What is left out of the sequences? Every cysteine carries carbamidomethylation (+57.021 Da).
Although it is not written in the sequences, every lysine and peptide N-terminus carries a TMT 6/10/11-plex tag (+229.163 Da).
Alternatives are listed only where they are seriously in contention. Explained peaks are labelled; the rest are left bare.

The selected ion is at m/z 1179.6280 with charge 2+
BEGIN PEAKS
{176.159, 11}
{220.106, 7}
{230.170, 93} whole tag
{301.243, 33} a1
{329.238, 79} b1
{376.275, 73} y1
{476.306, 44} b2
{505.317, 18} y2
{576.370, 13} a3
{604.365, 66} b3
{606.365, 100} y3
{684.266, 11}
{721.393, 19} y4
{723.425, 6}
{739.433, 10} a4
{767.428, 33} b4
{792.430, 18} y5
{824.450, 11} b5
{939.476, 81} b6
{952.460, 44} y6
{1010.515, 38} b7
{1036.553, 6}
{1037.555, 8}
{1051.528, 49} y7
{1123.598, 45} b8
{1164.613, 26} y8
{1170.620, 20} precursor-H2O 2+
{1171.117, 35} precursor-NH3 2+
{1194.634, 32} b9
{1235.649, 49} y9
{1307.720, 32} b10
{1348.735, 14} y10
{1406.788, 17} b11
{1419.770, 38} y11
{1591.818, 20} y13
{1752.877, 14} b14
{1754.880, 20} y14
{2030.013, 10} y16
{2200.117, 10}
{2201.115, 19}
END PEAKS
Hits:
#1 VFQYGDAIAIVCADTEK: firm
Modifications: only the fixed ones; Formula: C100[13C]8H170N22[15N]2O32S; Precursor mass error: +3.0 ppm; Observed mass: 2357.241 Da; Order not shown by the fragments: none

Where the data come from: Biological source: Oceanidesulfovibrio marinus. Proteins were proteolysed with trypsin. The spectra come from Q Exactive Plus, and fragmentation was by HCD.